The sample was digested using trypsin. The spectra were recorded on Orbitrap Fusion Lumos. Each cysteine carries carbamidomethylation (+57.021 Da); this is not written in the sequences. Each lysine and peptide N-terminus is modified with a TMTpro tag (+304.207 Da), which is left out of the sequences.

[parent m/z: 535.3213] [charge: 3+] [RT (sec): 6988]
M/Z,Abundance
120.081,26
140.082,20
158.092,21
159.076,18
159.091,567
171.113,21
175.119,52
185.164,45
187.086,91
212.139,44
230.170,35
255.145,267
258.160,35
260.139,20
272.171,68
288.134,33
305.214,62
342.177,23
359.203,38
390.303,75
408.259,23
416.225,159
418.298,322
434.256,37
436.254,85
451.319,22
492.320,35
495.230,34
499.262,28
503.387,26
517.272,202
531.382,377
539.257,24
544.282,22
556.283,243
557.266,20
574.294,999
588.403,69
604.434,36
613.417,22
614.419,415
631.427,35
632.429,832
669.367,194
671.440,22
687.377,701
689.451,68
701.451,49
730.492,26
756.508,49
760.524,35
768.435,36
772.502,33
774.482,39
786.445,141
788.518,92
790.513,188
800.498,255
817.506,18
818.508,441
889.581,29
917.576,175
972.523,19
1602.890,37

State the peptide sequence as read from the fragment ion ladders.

For the precursor at m/z 535.3213 in charge state 3+, the neutral mass is 1602.942 Da.

Take water plus a proton (19.018) as the start and read the y series from the C-terminus:
y1 175.119: +156.101 = R
y2 272.171: +97.052 = P
y3 359.203: +87.032 = S
y4 416.225: +57.022 = G
y5 517.272: +101.047 = T
y6 574.294: +57.022 = G
y7 687.377: +113.083 = L/I
y8 786.445: +99.068 = V
y9 972.523: +186.078 = W
Taking the last y ion from MH+ leaves 631.43 = residues not identified by this step

b series (read from the N-terminus; start 1.007, a proton):
b1 418.298: +417.291 = L/I with the terminal +304.21
b2 531.382: +113.084 = L/I
b3 632.429: +101.047 = T
b4 818.508: +186.079 = W
b5 917.576: +99.068 = V

matched_peptide = LLTWVIGTGSPR; calculated_mass = 1602.942 Da. The steps do not tell L from I, so the letters chosen there are not shown by the ladders.

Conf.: 99%
Annotation: 158.092 (y1-NH3), 159.076 (internal GT), 159.091 (imm(W)), 171.113 (internal IG), 175.119 (y1), 255.145 (y2-NH3), 260.139 (internal TW-CO), 272.171 (y2), 288.134 (internal TW), 305.214 (cleaved tag), 342.177 (y3-NH3), 359.203 (y3), 390.303 (a1), 416.225 (y4), 418.298 (b1), 499.262 (y5-H2O), 503.387 (a2), 517.272 (y5), 531.382 (b2), 556.283 (y6-H2O), 557.266 (y6-NH3), 574.294 (y6), 604.434 (a3), 614.419 (b3-H2O), 632.429 (b3), 669.367 (y7-H2O), 687.377 (y7), 768.435 (y8-H2O), 786.445 (y8), 790.513 (a4), 800.498 (b4-H2O), 818.508 (b4), 889.581 (a5), 917.576 (b5), 972.523 (y9)